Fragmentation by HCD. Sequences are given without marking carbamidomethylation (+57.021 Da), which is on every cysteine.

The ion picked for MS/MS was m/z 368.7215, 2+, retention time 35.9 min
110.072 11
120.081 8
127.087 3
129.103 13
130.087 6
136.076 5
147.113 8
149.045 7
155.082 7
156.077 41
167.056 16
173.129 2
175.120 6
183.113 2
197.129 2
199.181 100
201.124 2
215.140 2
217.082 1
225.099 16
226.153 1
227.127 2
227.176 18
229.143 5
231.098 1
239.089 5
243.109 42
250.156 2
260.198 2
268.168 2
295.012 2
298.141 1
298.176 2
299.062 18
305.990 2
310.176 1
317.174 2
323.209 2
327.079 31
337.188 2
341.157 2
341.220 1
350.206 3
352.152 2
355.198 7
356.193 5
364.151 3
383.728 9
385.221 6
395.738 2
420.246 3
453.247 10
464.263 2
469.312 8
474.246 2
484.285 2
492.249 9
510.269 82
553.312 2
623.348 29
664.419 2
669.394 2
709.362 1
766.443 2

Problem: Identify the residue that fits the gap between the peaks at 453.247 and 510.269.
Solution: The gap amounts to 57.022; the matching residue is glycine (G) at residue mass 57.021.

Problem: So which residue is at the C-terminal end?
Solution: Histidine (H).

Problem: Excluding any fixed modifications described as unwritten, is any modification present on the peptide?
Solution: No modifications to list.

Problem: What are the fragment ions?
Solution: {"y1+": 156.077, "y2+": 243.109, "y3+": 356.193, "y4+": 453.247, "y4++": 227.127, "y5+": 510.269, "y6+": 623.348, "b2+": 227.176, "y2-H2O+": 225.099, "a2+": 199.181, "internal GP-CO": 127.087, "internal GP": 155.082, "internal LS-CO": 173.129, "internal LS-H2O": 183.113, "internal LS": 201.124, "internal IGP": 268.168, "internal PLS": 298.176, "internal GPLS": 355.198, "H immonium": 110.072}

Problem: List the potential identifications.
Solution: LIGPLSH (99%)

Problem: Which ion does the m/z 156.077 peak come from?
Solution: That peak, m/z 156.077, is y1+: the last residue (H), charge 1+.

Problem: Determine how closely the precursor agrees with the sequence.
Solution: The calculated m/z comes out at 368.7212, for an error of +0.7 ppm.

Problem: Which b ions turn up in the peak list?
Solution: b2.

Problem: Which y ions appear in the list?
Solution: y1, y2, y3, y4, y5 and y6.